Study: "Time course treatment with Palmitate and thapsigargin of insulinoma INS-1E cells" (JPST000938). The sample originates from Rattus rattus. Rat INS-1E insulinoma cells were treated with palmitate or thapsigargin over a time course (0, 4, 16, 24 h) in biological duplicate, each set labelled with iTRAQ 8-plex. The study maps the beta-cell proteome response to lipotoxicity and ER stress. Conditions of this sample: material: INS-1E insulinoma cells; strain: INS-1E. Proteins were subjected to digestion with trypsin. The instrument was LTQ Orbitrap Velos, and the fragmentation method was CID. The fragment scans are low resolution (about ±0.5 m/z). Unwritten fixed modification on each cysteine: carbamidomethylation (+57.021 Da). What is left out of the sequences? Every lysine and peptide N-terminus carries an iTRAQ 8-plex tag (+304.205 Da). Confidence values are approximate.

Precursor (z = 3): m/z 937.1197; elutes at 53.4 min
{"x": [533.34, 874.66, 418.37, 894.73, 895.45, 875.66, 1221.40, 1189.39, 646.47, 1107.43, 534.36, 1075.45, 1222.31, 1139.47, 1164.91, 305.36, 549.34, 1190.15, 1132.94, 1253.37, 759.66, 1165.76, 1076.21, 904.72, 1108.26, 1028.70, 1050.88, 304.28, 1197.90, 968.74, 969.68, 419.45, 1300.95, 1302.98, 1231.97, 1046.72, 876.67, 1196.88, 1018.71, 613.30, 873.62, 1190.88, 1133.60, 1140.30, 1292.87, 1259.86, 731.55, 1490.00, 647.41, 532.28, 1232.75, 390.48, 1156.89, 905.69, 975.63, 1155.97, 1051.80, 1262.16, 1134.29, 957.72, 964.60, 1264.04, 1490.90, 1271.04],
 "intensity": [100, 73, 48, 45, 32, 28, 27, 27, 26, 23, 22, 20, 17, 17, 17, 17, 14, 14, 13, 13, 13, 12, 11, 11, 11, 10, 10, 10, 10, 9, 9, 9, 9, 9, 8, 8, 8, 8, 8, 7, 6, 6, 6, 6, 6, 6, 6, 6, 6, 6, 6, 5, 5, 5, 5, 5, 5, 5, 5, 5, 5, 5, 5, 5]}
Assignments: y2-18 304.28 | a1 390.48 | b1 418.37 | b1+i 419.45 | b2 533.34 | b2+i 534.36 | y4 613.30 | b3 646.47 | b3+i 647.41 | a4 731.55 | b4 or y19(3+) 759.66 | y14-18(2+) 873.62 | b5 874.66 | b5+i 875.66 | y16(2+) 968.74 | b6 975.63 | a7 1018.71 | b7-18 1028.70 | b7 1046.72 | y19(2+) 1139.47 | y20(2+) 1196.88
Possible identities: {"LDILDTAGQEEFGAM(+15.99)REQYM(+15.99)R": "firm"}
Modifications: oxidation on M15 and oxidation on M20
Chemical formula: C112[13C]7H189N32[15N]O41S2
Mass error: +0.3 ppm
Explained intensity: 47%
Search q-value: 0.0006
Measured neutral mass: 2808.337 Da
Residues the ladder does not order: L4-D5, G8-E17, Q18-R21